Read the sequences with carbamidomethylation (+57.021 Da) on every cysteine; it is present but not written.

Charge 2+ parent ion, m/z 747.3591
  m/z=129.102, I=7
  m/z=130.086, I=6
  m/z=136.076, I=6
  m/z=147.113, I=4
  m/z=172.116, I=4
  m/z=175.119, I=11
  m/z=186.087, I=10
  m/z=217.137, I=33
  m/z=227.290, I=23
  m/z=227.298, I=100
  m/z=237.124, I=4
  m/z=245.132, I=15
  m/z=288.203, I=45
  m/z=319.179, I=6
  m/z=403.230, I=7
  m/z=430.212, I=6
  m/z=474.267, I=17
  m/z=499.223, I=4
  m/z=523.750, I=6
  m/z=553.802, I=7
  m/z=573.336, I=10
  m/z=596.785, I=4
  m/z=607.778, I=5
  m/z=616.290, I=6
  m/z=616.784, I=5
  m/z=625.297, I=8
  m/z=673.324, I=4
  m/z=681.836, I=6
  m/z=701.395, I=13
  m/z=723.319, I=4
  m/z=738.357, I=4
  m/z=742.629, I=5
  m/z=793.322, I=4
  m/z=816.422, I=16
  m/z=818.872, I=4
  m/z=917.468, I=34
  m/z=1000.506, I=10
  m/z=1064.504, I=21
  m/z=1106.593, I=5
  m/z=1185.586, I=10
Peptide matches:
1. MLGQM[Oxidation]TDQVADLR (99%)
Modifications: oxidation on M5; Molecular formula: C60H104N18O22S2; Precursor error: +1.5 ppm; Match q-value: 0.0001; Protein's organism: Homo sapiens; Measured neutral mass: 1492.704 Da; Order taken from the database: none
Peaks accounted for: y1 (175.119); y2 (288.203); y3 (403.230); y4 (474.267); y5 (573.336); y6 (701.395); y7 (816.422); y8 (917.468); y9 (1064.504); y10 2+ (596.785); y11 2+ (625.297); y12 2+ (681.836); b2 (245.132); b4 (430.212); b7 (793.322); y9-CH4SO (1000.506); y9-H2O 2+ (523.750); y11-CH4SO (1185.586); y11-H2O 2+ (616.290); y11-NH3 2+ (616.784); y12-NH3 2+ (673.324); a2 (217.137); precursor-H2O 2+ (738.357); internal GQ (186.087)

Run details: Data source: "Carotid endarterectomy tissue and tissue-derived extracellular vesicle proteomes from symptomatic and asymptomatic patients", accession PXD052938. The sample material stems from Homo sapiens. Proteolysis was carried out with trypsin. Instrument = Orbitrap Exploris 480; fragmentation = HCD.